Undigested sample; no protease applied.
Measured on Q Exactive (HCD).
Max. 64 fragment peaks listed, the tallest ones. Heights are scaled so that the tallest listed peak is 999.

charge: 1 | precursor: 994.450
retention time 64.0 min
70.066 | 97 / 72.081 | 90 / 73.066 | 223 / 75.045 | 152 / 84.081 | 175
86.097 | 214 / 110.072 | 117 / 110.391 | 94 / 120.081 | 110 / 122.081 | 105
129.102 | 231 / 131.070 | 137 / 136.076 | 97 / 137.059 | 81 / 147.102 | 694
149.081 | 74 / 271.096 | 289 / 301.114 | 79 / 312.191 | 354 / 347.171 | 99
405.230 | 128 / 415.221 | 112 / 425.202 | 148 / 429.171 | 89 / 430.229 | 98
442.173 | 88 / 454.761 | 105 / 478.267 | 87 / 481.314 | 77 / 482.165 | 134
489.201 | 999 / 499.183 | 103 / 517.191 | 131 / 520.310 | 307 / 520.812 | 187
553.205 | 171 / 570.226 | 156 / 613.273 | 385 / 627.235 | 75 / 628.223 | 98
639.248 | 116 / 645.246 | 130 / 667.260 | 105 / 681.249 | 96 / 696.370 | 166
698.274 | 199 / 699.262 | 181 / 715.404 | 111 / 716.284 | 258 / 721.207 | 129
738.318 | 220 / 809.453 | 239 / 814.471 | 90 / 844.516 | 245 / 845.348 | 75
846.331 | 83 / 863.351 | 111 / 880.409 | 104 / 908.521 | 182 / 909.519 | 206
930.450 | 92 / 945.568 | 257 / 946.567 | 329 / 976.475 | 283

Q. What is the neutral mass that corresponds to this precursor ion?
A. It comes to 993.443 Da, via (m/z − 1.00728) × 1.

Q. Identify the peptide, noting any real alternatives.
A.
  SENGEQAFL - 99%

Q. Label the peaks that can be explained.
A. 86.097 imm L/I, 120.081 imm F, 478.267 y4, 499.183 b5-H2O, 517.191 b5, 627.235 b6-H2O, 628.223 b6-NH3, 645.246 b6, 698.274 b7-H2O, 699.262 b7-NH3, 716.284 b7, 845.348 b8-H2O, 846.331 b8-NH3, 863.351 b8

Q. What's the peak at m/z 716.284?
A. The peak at m/z 716.284 belongs to b7, i.e. the first 7 residues (SENGEQA), charge 1+.

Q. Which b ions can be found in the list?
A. b5, b6, b7 and b8.

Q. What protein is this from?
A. UBX domain-containing protein 11 (UBXN11, Q5T124), residues 403 to 411.